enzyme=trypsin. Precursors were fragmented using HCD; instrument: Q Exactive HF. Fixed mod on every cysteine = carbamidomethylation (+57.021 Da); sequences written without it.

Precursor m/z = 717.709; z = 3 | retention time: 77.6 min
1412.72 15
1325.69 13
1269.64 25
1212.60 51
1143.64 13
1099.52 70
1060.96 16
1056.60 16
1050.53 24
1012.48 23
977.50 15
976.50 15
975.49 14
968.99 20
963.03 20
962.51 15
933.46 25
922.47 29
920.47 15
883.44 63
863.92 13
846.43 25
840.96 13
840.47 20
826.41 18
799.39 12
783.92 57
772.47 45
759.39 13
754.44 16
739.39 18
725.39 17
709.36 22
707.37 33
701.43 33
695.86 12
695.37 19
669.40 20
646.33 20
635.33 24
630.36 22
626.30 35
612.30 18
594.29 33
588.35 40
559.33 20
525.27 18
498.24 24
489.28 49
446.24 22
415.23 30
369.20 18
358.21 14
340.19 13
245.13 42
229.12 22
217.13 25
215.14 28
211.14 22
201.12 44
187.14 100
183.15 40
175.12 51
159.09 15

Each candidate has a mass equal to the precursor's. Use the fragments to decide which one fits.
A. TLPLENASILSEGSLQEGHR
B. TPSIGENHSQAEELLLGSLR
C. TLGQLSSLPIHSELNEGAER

A - TLPLENASILSEGSLQEGHR.

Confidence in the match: 0.99
Ions assigned:
y1: 175.12
a2: 187.14
b2: 215.14
int. PLE: 340.19
y3: 369.20
y4: 498.24
int. PLENA: 525.27
int. PLENAS: 612.30
y5: 626.30
y18 3+: 646.33
b7: 739.39
y15 2+: 799.39
y7: 826.41
y16 2+: 863.92
y8: 883.44
y17 2+: 920.47
y18 2+: 968.99
y9: 1012.48
y10: 1099.52
y11: 1212.60
b13: 1325.69
b14: 1412.72